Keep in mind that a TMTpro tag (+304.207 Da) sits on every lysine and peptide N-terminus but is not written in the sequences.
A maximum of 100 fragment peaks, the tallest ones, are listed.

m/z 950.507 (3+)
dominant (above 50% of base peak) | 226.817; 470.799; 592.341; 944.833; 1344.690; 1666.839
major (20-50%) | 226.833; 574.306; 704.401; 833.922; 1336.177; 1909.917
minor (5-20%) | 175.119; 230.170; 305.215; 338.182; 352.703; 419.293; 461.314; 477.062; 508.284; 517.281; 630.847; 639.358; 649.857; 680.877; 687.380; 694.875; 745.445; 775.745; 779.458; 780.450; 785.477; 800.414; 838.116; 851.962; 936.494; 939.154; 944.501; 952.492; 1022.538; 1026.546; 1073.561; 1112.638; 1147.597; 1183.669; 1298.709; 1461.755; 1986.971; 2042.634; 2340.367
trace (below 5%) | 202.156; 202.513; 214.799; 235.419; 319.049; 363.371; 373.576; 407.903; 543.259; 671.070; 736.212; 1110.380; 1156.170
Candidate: RQDIESNLQYDAGDKGIYR (high)
Molecular formula: C111[13C]14H199N31[15N]4O40 | Theoretical neutral mass: 2848.4965 Da | Intensity explained: 58% | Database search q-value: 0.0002 | Measured neutral mass: 2848.499 Da | Order not fixed by the main ion series: Q2-D3, I4-E5, G13-D14, G16-I17
Assigned peaks:
- y1 +R, 175.12
- y2 +Y, 338.18
- y4 +GI, 508.28
- y5++ +K, 470.80
- y7 +GD, 1112.64
- y8 +A, 1183.67
- y8++, 592.34
- y9 +D, 1298.71
- y9++, 649.86
- y10 +Y, 1461.76
- y12++ +LQ, 851.96
- y14++ +SN, 952.49
- y16++ +IE, 1073.56
- b1 +R, 461.31
- b3 +QD, 704.40
- b3++, 352.70
- b6++ +IES, 517.28
- b7 +N, 1147.60
- b7++, 574.31
- b8++ +L, 630.85
- b9++ +Q, 694.88
- b11 +YD, 1666.84
- b11++, 833.92
- b14 +AGD, 1909.92
- b3-NH3, 687.38
- parent-H2O+++, 944.50
- parent-NH3+++, 944.83
- intact tag, 305.22

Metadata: For digestion, trypsin was used. Mass spectrometer used: Orbitrap Fusion Lumos.